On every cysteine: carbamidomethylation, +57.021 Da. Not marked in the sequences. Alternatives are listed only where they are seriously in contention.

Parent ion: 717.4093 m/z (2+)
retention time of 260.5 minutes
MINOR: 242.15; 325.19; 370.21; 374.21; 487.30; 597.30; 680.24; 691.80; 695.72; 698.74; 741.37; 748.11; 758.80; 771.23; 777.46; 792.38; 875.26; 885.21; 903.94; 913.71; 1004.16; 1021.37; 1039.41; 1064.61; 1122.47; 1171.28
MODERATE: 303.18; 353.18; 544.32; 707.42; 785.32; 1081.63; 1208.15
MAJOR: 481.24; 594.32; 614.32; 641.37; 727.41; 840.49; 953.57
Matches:
#1 (pyro)-QQLQLLLPVDQR, probability 0.99
Molecular formula: C64H108N18O19; Calculated monoisotopic mass: 1432.8038 Da; Error: +0.2 ppm; Matched intensity: 67%; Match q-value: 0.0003; From protein: DUF1995 domain-containing protein (A0A7I4B9S5); Position in protein: 48-59; Protein's organism: Physcomitrium patens; Measured neutral mass: 1432.804 Da
Interpreted peaks: 242.15 = int QL | 303.18 = y2 | 325.19 = a3 | 353.18 = b3 | 370.21 = int QLQ | 481.24 = b4 | 594.32 = b5 | 597.30 = y5-NH3 | 614.32 = y5 | 727.41 = y6 | 840.49 = y7 | 953.57 = y8 | 1064.61 = y9-NH3 | 1081.63 = y9

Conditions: Species: Physcomitrium patens. Protease: trypsin. Instrument used: LTQ Orbitrap Velos.